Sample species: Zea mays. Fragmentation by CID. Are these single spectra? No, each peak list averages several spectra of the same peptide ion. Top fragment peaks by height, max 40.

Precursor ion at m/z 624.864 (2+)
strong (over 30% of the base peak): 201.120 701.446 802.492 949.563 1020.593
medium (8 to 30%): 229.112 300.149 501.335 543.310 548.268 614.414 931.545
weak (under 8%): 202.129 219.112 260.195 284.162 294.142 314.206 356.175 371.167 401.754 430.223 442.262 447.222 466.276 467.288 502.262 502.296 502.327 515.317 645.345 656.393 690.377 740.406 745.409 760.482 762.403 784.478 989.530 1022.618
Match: DLAFTSLQLLK (0.99)
Chemical formula: C58H97N13O17
Theoretical neutral mass: 1247.7125 Da
Share of listed intensity explained: 81%
Backbone bonds with an ion: 7 of 10
Order not shown by the fragments: D1-L2, Q8-L9, L10-K11
Matched peaks: a2 (201.120); AF internal (219.112); b2 (229.112); y2 (260.195); b3 (300.149); y7²⁺ (401.754); TSLQ internal (430.223); SLQL internal (442.262); b4 (447.222); y8-H2O²⁺ (466.276); y4 (501.335); y9-NH3²⁺ (502.296); b5 (548.268); y5 (614.414); y6 (701.446); y7-H2O (784.478); y7 (802.492); y8-H2O (931.545); y8 (949.563); b9 (989.530); y9 (1020.593)